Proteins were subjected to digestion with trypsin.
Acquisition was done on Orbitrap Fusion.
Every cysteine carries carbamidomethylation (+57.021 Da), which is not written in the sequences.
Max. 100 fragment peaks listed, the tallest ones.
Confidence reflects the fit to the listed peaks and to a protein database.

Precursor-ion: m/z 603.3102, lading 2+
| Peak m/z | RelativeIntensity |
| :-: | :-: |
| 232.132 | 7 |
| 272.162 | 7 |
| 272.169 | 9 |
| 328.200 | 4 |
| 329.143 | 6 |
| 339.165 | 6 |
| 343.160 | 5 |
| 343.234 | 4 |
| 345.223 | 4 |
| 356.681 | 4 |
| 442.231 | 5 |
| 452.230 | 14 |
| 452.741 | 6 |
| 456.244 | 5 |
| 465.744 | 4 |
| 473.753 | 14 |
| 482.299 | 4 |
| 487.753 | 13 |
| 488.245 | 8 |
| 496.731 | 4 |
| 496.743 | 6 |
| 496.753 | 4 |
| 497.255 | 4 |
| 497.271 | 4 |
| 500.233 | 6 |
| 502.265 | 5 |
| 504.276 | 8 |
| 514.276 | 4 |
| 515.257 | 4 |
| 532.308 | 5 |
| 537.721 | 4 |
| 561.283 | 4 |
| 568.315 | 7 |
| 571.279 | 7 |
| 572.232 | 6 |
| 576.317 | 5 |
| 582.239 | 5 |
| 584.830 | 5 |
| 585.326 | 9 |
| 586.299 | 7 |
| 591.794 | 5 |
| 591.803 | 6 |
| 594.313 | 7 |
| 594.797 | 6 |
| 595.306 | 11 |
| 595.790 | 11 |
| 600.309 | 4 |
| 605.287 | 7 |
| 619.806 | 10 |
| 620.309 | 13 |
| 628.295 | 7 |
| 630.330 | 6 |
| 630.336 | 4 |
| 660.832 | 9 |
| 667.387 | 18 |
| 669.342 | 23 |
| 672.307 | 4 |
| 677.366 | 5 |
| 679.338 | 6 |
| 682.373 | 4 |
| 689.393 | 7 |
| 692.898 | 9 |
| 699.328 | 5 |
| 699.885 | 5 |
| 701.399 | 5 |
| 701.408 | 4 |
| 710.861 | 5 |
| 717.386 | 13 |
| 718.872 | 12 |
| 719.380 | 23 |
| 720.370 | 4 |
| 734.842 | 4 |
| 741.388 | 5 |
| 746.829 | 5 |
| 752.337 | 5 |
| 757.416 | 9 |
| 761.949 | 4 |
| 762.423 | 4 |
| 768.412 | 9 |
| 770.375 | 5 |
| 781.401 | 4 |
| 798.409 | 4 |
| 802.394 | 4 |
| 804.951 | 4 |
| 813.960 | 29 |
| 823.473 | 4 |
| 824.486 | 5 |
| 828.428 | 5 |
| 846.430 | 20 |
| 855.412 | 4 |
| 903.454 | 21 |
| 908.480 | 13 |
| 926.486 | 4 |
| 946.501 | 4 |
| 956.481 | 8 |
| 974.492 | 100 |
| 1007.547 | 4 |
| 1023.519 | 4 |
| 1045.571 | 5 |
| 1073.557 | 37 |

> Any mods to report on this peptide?
No, nothing to report.

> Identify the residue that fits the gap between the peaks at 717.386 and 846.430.
A difference of 129.044 is observed; it matches glutamate (E), residue mass 129.043.

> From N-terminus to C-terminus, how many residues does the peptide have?
12 residues.

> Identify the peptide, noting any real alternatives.
FKAGAELEGAVN
Confidence in the match: secure, 99%

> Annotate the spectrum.
974.49: b10, 1073.56: b11, 903.45: b9, 846.43: b8, 452.23: b9²⁺, 487.75: b10²⁺, 717.39: b7, 956.48: b10-H2O, 232.13: y2, 594.31: precursor-H2O²⁺, 586.30: b6-H2O, 689.39: a7, 594.80: precursor-NH3²⁺, 329.14: internal-AGAE, 828.43: b8-H2O, 343.16: y4-NH3, 1045.57: a11, 946.50: a10, 802.39: y8